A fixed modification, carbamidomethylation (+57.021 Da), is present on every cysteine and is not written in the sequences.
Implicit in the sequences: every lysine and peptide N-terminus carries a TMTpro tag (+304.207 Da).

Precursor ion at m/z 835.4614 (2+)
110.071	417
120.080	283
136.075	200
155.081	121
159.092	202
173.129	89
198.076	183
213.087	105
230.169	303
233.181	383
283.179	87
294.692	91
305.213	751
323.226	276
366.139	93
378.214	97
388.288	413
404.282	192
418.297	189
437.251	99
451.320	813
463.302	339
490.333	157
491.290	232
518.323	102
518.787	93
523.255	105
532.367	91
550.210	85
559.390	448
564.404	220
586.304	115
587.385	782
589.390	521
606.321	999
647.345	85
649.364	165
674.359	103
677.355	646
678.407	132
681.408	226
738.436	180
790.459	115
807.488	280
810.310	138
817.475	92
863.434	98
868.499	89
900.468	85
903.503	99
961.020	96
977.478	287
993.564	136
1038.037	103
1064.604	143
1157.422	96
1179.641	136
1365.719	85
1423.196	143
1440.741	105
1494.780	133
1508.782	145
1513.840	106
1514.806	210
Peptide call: WDAWNELK
Posterior probability: 99%
Mods: only the fixed ones
Calculated mass: 1668.9121 Da
Mass error: -2.3 ppm
Matched intensity: 39%
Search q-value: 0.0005
From protein: Acyl-CoA-binding protein (DBI, P07108)
Precursor neutral mass: 1668.908 Da
Peak identities:
110.071	417 (?)
120.080	283 (?)
136.075	200 (?)
155.081	121 (?)
159.092	202 (imm. W)
173.129	89 (?)
198.076	183 (?)
213.087	105 (?)
230.169	303 (?)
233.181	383 (?)
283.179	87 (?)
294.692	91 (?)
305.213	751 (tag ion)
323.226	276 (?)
366.139	93 (?)
378.214	97 (?)
388.288	413 (?)
404.282	192 (?)
418.297	189 (?)
437.251	99 (?)
451.320	813 (y1)
463.302	339 (a1)
490.333	157 (?)
491.290	232 (b1)
518.323	102 (?)
518.787	93 (?)
523.255	105 (?)
532.367	91 (?)
550.210	85 (?)
559.390	448 (?)
564.404	220 (y2)
586.304	115 (?)
587.385	782 (?)
589.390	521 (?)
606.321	999 (b2)
647.345	85 (?)
649.364	165 (a3)
674.359	103 (?)
677.355	646 (b3)
678.407	132 (?)
681.408	226 (?)
738.436	180 (?)
790.459	115 (y4-NH3)
807.488	280 (y4)
810.310	138 (?)
817.475	92 (?)
863.434	98 (b4)
868.499	89 (?)
900.468	85 (?)
903.503	99 (?)
961.020	96 (?)
977.478	287 (b5)
993.564	136 (y5)
1038.037	103 (?)
1064.604	143 (y6)
1157.422	96 (?)
1179.641	136 (y7)
1365.719	85 (?)
1423.196	143 (?)
1440.741	105 (?)
1494.780	133 (?)
1508.782	145 (?)
1513.840	106 (?)
1514.806	210 (?)

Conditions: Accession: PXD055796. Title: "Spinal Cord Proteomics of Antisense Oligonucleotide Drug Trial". The material is from Homo sapiens. Conditions of this sample: run type: fraction series; material: spinal cord tissue; extract: high-pH reversed-phase peptide fraction; fraction: 86. Digestion of the proteins employed trypsin. The peptide ions were fragmented by HCD; the mass spectrometer was Orbitrap Astral.